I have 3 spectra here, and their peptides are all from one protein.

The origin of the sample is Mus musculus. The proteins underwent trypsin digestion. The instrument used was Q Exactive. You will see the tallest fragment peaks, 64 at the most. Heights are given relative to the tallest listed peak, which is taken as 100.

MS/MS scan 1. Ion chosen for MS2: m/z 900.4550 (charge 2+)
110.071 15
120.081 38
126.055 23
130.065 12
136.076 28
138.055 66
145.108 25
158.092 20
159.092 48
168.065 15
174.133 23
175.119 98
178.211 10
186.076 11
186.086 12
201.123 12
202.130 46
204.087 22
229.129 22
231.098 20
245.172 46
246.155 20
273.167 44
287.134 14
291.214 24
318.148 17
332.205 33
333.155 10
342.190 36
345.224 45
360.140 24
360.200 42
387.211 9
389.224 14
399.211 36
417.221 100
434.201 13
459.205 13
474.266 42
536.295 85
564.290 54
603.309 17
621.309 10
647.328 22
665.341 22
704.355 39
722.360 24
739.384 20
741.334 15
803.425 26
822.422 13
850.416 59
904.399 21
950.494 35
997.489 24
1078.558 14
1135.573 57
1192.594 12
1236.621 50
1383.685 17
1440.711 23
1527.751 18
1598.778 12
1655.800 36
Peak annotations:
- 175.12: y1 +R
- 246.16: y2 +A
- 345.22: y3 +V
- 474.27: y4 +E
- 603.31: y5 +E
- 704.36: y6 +T
- 803.43: y7 +V
- 950.49: y8 +F
- 1078.56: y9 +Q
- 1135.57: y10 +G
- 1236.62: y11 +T
- 1383.69: y12 +F
- 1440.71: y13 +G
- 1527.75: y14 +S
- 1598.78: y15 +A
- 202.13: b1 +(itraq4)-G
- 273.17: b2 +A
- 360.20: b3 +S
- 417.22: b4 +G
- 564.29: b5 +F
- 665.34: b6 +T
- 722.36: b7 +G
- 850.42: b8 +Q
- 997.49: b9 +F
- 158.09: y1-NH3
- 229.13: y2-NH3
- 342.19: b3-H2O
- 399.21: b4-H2O
- 647.33: b6-H2O
- 174.13: a1
- 245.17: a2
- 332.21: a3
- 389.22: a4
- 536.30: a5
- 822.42: a8
- 186.09: GQ internal
- 201.12: VT internal
- 231.10: TE internal
- 287.13: TGQ internal
- 333.16: GQF internal
- 360.14: TEE internal
- 434.20: FTGQ internal
- 459.21: VTEE internal
- 120.08: immonium F
- 145.11: whole tag
Sequence: (itraq4)-GASGFTGQFVTEEVAR (firm)

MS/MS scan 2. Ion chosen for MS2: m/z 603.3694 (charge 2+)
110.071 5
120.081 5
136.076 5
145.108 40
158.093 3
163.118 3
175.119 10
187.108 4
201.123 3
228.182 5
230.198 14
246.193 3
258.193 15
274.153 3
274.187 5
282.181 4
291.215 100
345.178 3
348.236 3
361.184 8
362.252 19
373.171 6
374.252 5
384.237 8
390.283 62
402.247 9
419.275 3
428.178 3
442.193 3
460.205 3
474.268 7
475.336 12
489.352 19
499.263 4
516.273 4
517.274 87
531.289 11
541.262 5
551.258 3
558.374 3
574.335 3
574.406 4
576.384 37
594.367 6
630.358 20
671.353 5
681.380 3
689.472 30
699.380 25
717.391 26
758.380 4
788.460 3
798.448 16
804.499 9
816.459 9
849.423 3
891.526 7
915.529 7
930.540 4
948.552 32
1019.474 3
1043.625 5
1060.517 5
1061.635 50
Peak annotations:
- 291.22: y1 +K(itraq4)
- 390.28: y2 +V
- 489.35: y3 +V
- 576.38: y4 +S
- 689.47: y5 +I
- 804.50: y6 +D
- 891.53: y7 +S
- 948.55: y8 +G
- 258.19: b1 +(itraq4)-L
- 402.25: b3 +GS
- 517.27: b4 +D
- 630.36: b5 +I
- 717.39: b6 +S
- 816.46: b7 +V
- 915.53: b8 +V
- 274.19: y1-NH3
- 558.37: y4-H2O
- 930.54: y8-H2O
- 384.24: b3-H2O
- 499.26: b4-H2O
- 699.38: b6-H2O
- 798.45: b7-H2O
- 230.20: a1
- 374.25: a3
- 788.46: a7
- 594.37: p-H2O++
- 187.11: SV internal
- 201.12: IS internal
- 373.17: GSDI internal
- 145.11: whole tag
Sequence: (itraq4)-LGSDISVVK(itraq4) (firm)

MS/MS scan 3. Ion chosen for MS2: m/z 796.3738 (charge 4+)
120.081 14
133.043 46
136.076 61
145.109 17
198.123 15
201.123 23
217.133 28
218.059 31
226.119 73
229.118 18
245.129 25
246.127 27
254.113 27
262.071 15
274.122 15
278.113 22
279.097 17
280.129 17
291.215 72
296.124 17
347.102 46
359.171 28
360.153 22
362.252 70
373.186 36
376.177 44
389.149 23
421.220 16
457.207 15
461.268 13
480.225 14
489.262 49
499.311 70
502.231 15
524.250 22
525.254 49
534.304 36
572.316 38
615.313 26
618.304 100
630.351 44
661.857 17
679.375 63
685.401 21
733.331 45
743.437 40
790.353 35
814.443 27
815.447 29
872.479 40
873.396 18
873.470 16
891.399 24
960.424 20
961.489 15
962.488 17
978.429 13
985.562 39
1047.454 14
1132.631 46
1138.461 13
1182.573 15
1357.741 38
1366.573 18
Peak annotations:
- 291.22: y1 +K(itraq4)
- 362.25: y2 +A
- 499.31: y3 +H
- 630.35: y4 +M
- 743.44: y5 +L
- 872.48: y6 +E
- 985.56: y7 +L
- 1132.63: y8 +F
- 1357.74: y10 +PQ
- 679.38: y10++
- 376.18: b2 +(itraq4)-AC(cam)
- 489.26: b3 +I
- 618.30: b4 +E
- 733.33: b5 +N(deam)
- 790.35: b6 +G
- 891.40: b7 +T
- 978.43: b8 +S
- 1138.46: b9 +C(cam)
- 1366.57: b11 +ID
- 873.40: b7-H2O
- 960.42: b8-H2O
- 461.27: a3
- 198.12: PQ-CO internal
- 201.12: ID-CO internal
- 218.06: C(cam)G internal
- 226.12: PQ internal
- 229.12: ID internal
- 246.13: C(cam)I-CO internal
- 274.12: C(cam)I internal
- 347.10: C(cam)GE internal
- 373.19: PQF internal
- 389.15: C(cam)ID internal
- 502.23: C(cam)IDI internal
- 615.31: PQFLE internal
- 120.08: immonium F
- 133.04: immonium C(cam)
- 145.11: whole tag
Sequence: (itraq4)-AC(cam)IEN(deam)GTSC(cam)IDIC(cam)GEPQFLELMHAK(itraq4) (firm)

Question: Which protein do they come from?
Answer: Saccharopine dehydrogenase-like oxidoreductase (Sccpdh, Q8R127).

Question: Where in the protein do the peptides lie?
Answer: GASGFTGQFVTEEVAR (14-29), ACIENGTSCIDICGEPQFLELMHAK (112-136), LGSDISVVK (249-257).

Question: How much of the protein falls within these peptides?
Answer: A total of 50 of 429 residues (12%).